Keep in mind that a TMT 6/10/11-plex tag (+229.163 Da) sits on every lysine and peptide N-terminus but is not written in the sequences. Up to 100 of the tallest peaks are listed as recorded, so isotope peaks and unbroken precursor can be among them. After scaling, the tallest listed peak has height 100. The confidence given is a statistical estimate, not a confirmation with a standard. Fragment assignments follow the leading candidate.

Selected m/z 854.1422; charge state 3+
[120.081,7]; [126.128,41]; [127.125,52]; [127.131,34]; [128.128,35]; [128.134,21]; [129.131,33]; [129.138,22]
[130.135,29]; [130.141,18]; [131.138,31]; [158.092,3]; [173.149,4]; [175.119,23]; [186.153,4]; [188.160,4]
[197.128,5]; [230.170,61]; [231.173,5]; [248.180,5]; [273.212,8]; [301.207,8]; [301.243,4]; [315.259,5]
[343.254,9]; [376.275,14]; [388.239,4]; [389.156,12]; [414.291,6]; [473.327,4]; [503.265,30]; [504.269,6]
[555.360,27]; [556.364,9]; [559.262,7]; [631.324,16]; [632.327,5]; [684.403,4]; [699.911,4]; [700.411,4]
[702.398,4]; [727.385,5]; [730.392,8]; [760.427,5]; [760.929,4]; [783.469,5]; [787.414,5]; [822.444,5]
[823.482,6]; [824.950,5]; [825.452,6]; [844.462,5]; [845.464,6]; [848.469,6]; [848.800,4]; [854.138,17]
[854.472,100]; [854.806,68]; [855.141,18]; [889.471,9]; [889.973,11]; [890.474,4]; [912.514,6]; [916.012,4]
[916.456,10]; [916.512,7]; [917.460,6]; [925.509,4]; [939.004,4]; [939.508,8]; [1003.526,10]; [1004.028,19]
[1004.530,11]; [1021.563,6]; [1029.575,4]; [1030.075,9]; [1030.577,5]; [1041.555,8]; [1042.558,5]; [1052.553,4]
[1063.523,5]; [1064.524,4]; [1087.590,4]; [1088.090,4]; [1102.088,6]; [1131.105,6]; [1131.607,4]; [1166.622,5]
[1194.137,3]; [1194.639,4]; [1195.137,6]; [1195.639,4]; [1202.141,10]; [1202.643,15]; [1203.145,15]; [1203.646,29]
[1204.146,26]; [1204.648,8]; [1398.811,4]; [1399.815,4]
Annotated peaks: y1+ +R 175.119, y5+ 555.360, y6+ +E 684.403, y7+ +V 783.469, y8+ +E 912.514, y9+ +E 1041.555, y10+ +K 1398.811, y10++ 699.911, y14++ 916.012, y16++ +QV 1029.575, b1+ +A 301.207, b2+ +S 388.239, b3+ +D 503.265, b4+ +Q 631.324, b5+ +V 730.392, b6+ +G 787.414, b7+ +E 916.456, b8+ +F 1063.523, b10++ +VK 760.427, b11++ +E 824.950, b12++ +E 889.471, b13++ +V 939.004, b14++ +E 1003.526, y1-NH3+ 158.092, a1+ 273.212, a5+ 702.398, precursor-NH3+++ 848.469, precursor+++ 854.138, imm. F 120.081, intact tag 230.170, reporter 126.128, reporter 127.125, reporter 127.131, reporter 128.128, reporter 128.134, reporter 129.131, reporter 129.138, reporter 130.135, reporter 130.141, reporter 131.138, intact tag isotope 231.173, b3+ isotope 504.269, y5+ isotope 556.364, b4+ isotope 632.327, y10++ isotope 700.411, b10++ isotope 760.929, b11++ isotope 825.452, precursor-NH3+++ isotope 848.800, b12++ isotope 889.973, b12++ 2nd isotope 890.474, y14++ isotope 916.512, b7+ isotope 917.460, b13++ isotope 939.508, b14++ isotope 1004.028, b14++ 2nd isotope 1004.530, y9+ isotope 1042.558, b8+ isotope 1064.524, y10+ isotope 1399.815
Sequence: ASDQVGEFVKEEVEPVLAR
Assignment confidence: 99%
Formula: C108[13C]8H188N26[15N]2O36; Monoisotopic mass: 2559.3950 Da; Share of listed intensity explained: 62%; Source protein: Adenylosuccinate lyase (Adsl, Q95SP9); Order not fixed by the main ion series: P15-A18

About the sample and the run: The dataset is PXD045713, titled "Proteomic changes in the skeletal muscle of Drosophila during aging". Sample source (organism): Drosophila melanogaster. Conditions of this sample: run type: fraction series; strain: w1118; material: thorax (skeletal muscle), male; mixed conditions: age 1 week and 8 weeks; fraction: 6. The protein sample was treated with trypsin for digestion. Fragmentation: HCD; instrument: Orbitrap Fusion.